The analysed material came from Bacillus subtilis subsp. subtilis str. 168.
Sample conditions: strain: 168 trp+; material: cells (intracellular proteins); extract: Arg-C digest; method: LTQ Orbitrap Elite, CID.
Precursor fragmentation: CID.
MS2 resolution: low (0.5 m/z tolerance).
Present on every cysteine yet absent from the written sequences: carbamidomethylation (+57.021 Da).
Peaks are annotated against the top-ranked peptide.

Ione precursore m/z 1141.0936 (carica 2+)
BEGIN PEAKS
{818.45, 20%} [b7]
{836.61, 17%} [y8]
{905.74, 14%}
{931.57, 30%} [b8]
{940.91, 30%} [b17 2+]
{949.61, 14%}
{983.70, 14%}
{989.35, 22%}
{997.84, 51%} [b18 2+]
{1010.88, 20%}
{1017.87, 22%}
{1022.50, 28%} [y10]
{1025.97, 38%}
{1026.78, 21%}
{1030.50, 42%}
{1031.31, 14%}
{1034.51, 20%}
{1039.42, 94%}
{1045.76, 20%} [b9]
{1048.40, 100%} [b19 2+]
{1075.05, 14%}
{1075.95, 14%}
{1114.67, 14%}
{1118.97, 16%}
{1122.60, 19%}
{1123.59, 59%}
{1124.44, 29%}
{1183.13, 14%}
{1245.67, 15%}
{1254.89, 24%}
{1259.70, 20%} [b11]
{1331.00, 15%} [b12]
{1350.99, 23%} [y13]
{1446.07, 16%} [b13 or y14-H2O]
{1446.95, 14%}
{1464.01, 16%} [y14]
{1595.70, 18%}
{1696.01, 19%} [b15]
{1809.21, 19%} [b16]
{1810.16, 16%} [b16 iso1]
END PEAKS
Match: NEGFKELLNTLADHLLANTPA, almost certain, 99%
Modified residues: none
Calculated monoisotopic mass: 2280.1750 Da
Precursor mass error: -1.0 ppm
Share of listed intensity explained: 43%
Backbone bonds with an ion: 11 of 20
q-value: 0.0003
Source protein: Elongation factor Ts (tsf, P80700)
Taxon: Bacillus subtilis
Measured neutral mass: 2280.173 Da
Cleavage: one end was not made by the enzyme